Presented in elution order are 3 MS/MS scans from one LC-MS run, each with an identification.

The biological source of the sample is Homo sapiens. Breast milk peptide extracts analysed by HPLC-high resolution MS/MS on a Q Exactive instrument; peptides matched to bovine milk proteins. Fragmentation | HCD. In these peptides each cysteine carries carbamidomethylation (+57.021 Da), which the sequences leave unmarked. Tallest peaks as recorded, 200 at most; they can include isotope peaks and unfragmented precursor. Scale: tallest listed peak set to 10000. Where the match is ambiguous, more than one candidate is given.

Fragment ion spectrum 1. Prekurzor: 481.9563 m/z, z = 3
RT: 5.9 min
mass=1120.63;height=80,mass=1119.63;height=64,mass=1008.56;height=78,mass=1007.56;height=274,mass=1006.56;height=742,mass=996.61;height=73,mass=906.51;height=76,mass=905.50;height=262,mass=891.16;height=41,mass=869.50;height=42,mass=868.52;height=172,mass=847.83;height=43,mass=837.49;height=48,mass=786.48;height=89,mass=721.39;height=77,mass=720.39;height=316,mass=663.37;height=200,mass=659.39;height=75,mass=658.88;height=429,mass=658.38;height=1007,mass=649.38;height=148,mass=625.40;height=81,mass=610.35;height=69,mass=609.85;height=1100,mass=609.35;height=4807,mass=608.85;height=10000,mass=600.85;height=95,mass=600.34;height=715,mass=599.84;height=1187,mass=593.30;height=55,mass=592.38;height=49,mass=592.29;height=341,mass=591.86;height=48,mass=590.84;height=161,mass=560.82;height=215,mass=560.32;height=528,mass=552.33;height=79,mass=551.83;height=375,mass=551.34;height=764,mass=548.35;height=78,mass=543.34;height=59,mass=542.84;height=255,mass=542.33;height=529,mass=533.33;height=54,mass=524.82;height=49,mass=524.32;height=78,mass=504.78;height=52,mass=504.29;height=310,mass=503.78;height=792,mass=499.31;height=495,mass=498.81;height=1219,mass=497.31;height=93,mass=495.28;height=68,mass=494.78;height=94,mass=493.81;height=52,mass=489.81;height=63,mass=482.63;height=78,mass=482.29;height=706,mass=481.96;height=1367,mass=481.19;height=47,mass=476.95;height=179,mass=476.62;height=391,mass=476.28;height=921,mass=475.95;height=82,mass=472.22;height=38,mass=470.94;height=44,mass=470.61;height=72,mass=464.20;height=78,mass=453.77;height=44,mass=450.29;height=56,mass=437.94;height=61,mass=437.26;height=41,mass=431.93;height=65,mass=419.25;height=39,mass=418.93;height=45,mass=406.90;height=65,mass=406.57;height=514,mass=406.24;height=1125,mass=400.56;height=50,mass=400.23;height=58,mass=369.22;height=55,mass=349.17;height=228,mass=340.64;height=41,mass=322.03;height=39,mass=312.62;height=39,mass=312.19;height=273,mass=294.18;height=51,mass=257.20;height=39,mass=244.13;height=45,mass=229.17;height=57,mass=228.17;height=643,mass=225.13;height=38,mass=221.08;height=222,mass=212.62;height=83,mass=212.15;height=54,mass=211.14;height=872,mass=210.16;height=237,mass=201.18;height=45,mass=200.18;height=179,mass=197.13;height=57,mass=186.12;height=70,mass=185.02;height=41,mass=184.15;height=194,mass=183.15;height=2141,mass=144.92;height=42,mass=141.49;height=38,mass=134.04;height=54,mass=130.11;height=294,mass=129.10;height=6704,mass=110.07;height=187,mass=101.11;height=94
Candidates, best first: {"KVPLTGKKKDKSD": 0.99}
Calculated monoisotopic mass: 1442.8457 Da; Bonds covered: 11 of 12
What each peak is: a1 = 101.11, y1 = 134.04, int(GK) = 186.12, int(VP) = 197.13, a2 = 200.18, a2 M+1 = 201.18, b2-H2O = 210.16, b2-NH3 = 211.14, b2-NH3 M+1 = 212.15, y2 = 221.08, b2 = 228.17, b2 M+1 = 229.17, int(KD) = 244.13, int(KK) = 257.20, int(PLT-H2O) = 294.18, int(PLT) = 312.19, y3 = 349.17, int(PLTG) = 369.22, y11+++ = 406.24, y11+++ M+1 = 406.57, y11+++ M+2 = 406.90, y4 = 464.20, p-H2O+++ = 475.95, p-NH3+++ = 476.28, p-NH3+++ M+1 = 476.62, p-NH3+++ M+2 = 476.95, p+++ = 481.96, p+++ M+1 = 482.29, p+++ M+2 = 482.63, y9-H2O++ = 494.78, y9-H2O++ M+1 = 495.28, int(PLTGK) = 497.31, y9++ = 503.78, y9++ M+1 = 504.29, b10++ = 548.35, y10++ = 560.32, y10++ M+1 = 560.82, y5 = 592.29, y5 M+1 = 593.30, y11-H2O++ = 599.84, y11-H2O++ M+1 = 600.34, y11++ = 608.85, y11++ M+1 = 609.35, y11++ M+2 = 609.85, y11++ M+3 = 610.35, int(PLTGKK) = 625.40, y12-H2O++ = 649.38, y12++ = 658.38, y12++ M+1 = 658.88, y12++ M+2 = 659.39, y6 = 720.39, y6 M+1 = 721.39, y8 = 905.50, y8 M+1 = 906.51, y9 = 1006.56, y9 M+1 = 1007.56, y9 M+2 = 1008.56, y10 = 1119.63, y10 M+1 = 1120.63

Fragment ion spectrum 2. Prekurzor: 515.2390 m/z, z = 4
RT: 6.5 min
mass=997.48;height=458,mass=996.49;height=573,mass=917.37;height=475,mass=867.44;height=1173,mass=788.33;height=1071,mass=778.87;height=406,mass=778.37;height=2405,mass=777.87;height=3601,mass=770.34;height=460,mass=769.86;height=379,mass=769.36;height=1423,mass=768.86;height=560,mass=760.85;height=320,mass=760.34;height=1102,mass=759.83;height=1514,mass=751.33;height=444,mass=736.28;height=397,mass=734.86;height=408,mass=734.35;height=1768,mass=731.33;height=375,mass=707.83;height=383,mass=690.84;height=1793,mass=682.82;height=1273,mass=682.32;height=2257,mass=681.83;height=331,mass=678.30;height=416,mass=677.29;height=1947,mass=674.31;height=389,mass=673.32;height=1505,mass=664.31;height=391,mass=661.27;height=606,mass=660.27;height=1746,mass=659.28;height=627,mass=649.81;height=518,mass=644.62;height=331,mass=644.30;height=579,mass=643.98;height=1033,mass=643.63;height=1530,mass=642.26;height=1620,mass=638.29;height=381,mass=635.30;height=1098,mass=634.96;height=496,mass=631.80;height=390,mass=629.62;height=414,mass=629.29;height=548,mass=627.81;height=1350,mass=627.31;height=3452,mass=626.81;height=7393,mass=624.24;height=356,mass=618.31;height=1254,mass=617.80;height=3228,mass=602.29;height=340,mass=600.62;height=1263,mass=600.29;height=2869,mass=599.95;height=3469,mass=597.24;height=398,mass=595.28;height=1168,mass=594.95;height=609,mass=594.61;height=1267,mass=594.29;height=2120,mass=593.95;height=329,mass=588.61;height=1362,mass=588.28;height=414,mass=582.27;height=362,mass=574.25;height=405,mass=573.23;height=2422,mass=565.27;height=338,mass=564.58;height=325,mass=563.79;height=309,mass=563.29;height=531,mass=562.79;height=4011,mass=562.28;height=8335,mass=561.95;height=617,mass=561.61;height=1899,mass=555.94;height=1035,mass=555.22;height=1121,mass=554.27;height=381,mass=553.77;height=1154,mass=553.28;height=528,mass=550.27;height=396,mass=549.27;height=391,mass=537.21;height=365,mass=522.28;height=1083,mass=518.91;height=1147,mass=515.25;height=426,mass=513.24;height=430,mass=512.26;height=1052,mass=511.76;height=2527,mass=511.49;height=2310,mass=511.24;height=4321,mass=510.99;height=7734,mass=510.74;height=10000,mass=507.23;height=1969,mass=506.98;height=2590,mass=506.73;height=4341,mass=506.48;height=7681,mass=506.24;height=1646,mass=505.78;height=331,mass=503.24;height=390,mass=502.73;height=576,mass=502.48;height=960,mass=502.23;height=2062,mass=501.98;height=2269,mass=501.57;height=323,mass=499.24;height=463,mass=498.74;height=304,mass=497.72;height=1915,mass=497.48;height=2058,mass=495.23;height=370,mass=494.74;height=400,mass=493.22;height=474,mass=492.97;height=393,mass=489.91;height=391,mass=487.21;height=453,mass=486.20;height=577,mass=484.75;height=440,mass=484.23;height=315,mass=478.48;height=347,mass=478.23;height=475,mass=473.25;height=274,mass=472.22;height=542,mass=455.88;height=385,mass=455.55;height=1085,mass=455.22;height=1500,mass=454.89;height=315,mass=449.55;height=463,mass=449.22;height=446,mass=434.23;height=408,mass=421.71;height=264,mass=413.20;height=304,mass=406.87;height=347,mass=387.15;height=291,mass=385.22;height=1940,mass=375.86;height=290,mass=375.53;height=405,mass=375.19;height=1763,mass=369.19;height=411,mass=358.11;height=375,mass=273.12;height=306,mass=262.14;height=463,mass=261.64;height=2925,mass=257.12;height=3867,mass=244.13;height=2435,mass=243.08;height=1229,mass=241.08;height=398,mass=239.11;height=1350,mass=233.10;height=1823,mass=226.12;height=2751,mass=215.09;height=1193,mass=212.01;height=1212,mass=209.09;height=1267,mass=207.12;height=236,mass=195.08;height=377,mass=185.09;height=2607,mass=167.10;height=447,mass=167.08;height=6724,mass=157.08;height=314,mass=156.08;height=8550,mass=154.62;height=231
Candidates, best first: {"EMDKSSQETQRSEHKTH": 0.99}
Calculated monoisotopic mass: 2056.9232 Da; Bonds covered: 13 of 16
What each peak is: y1 = 156.08, y1 M+1 = 157.08, a2 = 233.10, y2-H2O = 239.11, b2-H2O = 243.08, int(DK) = 244.13, y2 = 257.12, y4++ = 261.64, y4++ M+1 = 262.14, b3-H2O = 358.11, y9+++ = 375.19, y9+++ M+1 = 375.53, y9+++ M+2 = 375.86, y3 = 385.22, b4-H2O = 486.20, y12+++ = 489.91, y8-NH3++ = 503.24, p-H2O++++ = 510.74, p-NH3++++ = 510.99, p-NH3++++ M+1 = 511.24, p-NH3++++ M+2 = 511.49, y8++ = 511.76, y8++ M+1 = 512.26, y13+++ = 518.91, y4 = 522.28, y9-H2O++ = 553.28, y9-NH3++ = 553.77, y14+++ = 561.61, y14+++ M+1 = 561.95, y9++ = 562.28, y9++ M+1 = 562.79, y9++ M+2 = 563.29, y9++ M+3 = 563.79, b5-H2O = 573.23, y15+++ = 599.95, y15+++ M+1 = 600.29, y15+++ M+2 = 600.62, y10-H2O++ = 617.80, y10-H2O++ M+1 = 618.31, y10++ = 626.81, y10++ M+1 = 627.31, y10++ M+2 = 627.81, b16+++ = 634.96, b16+++ M+1 = 635.30, y16+++ = 643.63, b6-H2O = 660.27, b6-H2O M+1 = 661.27, y11-H2O++ = 681.83, y11-NH3++ = 682.32, y11-NH3++ M+1 = 682.82, y11++ = 690.84, y12++ = 734.35, y12++ M+1 = 734.86, b13-H2O++ = 759.83, b13-H2O++ M+1 = 760.34, y13-H2O++ = 768.86, y13-NH3++ = 769.36, y13-NH3++ M+1 = 769.86, y13++ = 777.87, y13++ M+1 = 778.37, y13++ M+2 = 778.87, b7-H2O = 788.33, b8-H2O = 917.37

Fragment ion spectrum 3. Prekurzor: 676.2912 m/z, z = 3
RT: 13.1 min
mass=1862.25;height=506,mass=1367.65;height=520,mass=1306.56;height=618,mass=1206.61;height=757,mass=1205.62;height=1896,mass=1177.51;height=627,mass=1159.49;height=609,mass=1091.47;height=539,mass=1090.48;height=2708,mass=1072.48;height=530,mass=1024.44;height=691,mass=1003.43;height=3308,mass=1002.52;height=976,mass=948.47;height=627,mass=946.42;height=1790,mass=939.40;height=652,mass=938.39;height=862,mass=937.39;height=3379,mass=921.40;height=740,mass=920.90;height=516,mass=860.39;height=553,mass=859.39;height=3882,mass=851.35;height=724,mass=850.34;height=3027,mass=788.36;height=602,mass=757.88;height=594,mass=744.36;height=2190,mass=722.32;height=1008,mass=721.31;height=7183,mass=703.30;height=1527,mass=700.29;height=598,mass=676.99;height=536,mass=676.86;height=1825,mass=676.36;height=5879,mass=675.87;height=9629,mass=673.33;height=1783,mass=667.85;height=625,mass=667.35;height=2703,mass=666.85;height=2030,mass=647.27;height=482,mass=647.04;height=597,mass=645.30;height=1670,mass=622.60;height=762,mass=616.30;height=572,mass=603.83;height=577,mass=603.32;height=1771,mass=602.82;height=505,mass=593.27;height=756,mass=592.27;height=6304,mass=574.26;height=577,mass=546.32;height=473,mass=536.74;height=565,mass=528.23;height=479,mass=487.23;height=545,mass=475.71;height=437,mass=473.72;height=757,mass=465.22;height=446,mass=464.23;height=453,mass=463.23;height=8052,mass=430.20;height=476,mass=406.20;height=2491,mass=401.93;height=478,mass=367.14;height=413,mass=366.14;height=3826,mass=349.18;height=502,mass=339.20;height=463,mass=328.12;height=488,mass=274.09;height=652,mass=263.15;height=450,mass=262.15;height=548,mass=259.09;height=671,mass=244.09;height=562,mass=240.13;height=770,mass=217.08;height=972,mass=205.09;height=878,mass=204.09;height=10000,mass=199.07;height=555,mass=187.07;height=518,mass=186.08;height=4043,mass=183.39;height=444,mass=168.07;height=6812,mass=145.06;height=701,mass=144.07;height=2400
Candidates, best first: {"ADGSRASVDSGSSEEQ(+0.98)GGSSR": 0.99}
Calculated monoisotopic mass: 2025.8471 Da; Bonds covered: 15 of 20
What each peak is: int(GS) = 145.06, b2 = 187.07, int(SE-H2O) = 199.07, int(SE) = 217.08, b3 = 244.09, int(EE) = 259.09, y2 = 262.15, y3 = 349.18, y4 = 406.20, b9++ = 430.20, y5 = 463.23, y5 M+1 = 464.23, b10++ = 473.72, b5 = 487.23, y6-H2O = 574.26, y6 = 592.27, y6 M+1 = 593.27, b7 = 645.30, y7-H2O = 703.30, y7 = 721.31, b8 = 744.36, b9 = 859.39, b9 M+1 = 860.39, y19++ = 920.90, y19++ M+1 = 921.40, y9 = 937.39, y9 M+1 = 938.39, y9 M+2 = 939.40, b10 = 946.42, b12-H2O = 1072.48, b12 = 1090.48, b13 = 1177.51, b14 = 1306.56